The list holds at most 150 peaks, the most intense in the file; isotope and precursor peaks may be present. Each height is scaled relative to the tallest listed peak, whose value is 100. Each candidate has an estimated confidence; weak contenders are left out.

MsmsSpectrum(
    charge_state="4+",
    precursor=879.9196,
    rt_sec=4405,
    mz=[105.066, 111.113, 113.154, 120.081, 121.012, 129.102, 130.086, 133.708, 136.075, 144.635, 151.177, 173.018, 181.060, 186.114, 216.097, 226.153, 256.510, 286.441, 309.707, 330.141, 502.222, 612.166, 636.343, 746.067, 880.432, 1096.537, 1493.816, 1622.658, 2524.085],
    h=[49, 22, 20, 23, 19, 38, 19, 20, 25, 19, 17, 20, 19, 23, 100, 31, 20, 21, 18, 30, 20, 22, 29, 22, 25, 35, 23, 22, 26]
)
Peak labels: y10 at 1096.54, b2 +SQ at 216.10, b3 +N at 330.14, b5 +AT at 502.22, y1-H2O at 129.10, y1-NH3 at 130.09, immonium F at 120.08, immonium Y at 136.08
Top candidate: SQNATPKGPNAAYDFSQAATTGELAANKSEMAFK [toss-up]

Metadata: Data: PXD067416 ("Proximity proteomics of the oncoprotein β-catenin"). Sampled organism(s): Homo sapiens. Experimental condition: strain: HEK293T; material: cells, streptavidin pull-down of biotinylated proteins; treatment: biotin; dose: 500 µM biotin; time: 0.5 h biotin labelling; medium: DMEM with 10% fetal bovine serum. Proteolysis was carried out with trypsin. Instrument: LTQ Orbitrap Velos (fragmentation by HCD).